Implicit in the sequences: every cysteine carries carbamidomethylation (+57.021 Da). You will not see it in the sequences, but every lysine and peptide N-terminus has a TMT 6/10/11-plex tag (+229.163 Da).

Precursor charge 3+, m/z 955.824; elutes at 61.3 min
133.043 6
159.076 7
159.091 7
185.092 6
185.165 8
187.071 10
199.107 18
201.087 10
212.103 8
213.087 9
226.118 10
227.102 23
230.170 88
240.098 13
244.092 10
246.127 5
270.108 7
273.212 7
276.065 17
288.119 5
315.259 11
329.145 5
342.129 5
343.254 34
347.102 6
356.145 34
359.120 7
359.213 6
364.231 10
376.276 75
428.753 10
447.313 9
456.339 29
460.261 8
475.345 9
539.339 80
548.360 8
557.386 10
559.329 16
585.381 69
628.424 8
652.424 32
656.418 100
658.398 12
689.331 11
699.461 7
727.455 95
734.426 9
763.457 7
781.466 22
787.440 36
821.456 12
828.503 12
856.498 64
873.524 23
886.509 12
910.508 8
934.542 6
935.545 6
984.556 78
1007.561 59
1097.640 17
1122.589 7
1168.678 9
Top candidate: LLEAAEQLAQTGECDPEEIYK (99%)
Theoretical neutral mass: 2864.4519 Da
Intensity explained: 80%
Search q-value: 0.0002
Protein: Kalirin (Kalrn, P97924)
Position in protein: 579-599
Annotated peaks:
376.28: y1+
539.34: y2+
652.42: y3+
781.47: y4+
910.51: y5+
1007.56: y6+
1122.59: y7+
343.25: b1+
456.34: b2+
585.38: b3+
656.42: b4+
727.46: b5+
856.50: b6+
984.56: b7+
1097.64: b8+
1168.68: b9+
763.46: y4-H2O+
315.26: a1+
557.39: a3+
628.42: a4+
699.46: a5+
828.50: a6+
159.08: internal TG
185.09: internal DP-CO
187.07: internal GE
199.11: internal PE-CO
201.09: internal EA
213.09: internal DP
227.10: internal PE
270.11: internal TGE-H2O
276.07: internal CD
288.12: internal TGE
329.15: internal AEQ
342.13: internal DPE
347.10: internal GEC
356.15: internal PEE
133.04: immonium C(cam)
230.17: whole tag

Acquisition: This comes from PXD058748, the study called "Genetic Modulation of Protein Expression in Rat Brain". Species: Rattus norvegicus. Experimental condition: material: whole brain. Digestion enzyme: trypsin. Fragment spectra were generated by HCD and measured on Orbitrap Fusion.